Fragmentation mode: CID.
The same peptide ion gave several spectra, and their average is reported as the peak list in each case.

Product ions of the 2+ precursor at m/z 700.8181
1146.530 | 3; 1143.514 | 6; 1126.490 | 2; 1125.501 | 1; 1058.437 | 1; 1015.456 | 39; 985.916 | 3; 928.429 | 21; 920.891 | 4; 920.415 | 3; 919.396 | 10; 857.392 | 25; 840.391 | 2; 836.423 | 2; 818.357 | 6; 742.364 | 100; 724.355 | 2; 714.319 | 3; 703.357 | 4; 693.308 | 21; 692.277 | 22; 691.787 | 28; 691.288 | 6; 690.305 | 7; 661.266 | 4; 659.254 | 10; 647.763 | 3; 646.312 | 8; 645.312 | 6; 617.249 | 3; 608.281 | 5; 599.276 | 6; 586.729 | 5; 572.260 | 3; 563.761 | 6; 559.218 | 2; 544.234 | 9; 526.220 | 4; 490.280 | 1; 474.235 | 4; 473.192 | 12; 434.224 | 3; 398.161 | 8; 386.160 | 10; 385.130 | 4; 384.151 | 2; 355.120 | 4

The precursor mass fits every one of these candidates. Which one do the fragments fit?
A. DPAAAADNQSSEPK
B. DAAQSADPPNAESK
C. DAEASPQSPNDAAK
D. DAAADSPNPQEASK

Answer: B, DAAQSADPPNAESK.

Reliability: 0.99
Peak assignments:
* 386.160 = b4
* 434.224 = y4
* 473.192 = b5
* 526.220 = b6-H2O
* 544.234 = b6
* 572.260 = y11 2+
* 645.312 = y6
* 659.254 = b7
* 724.355 = y7-H2O
* 742.364 = y7
* 857.392 = y8
* 928.429 = y9
* 1015.456 = y10
* 1125.501 = y11-H2O
* 1126.490 = y11-NH3
* 1143.514 = y11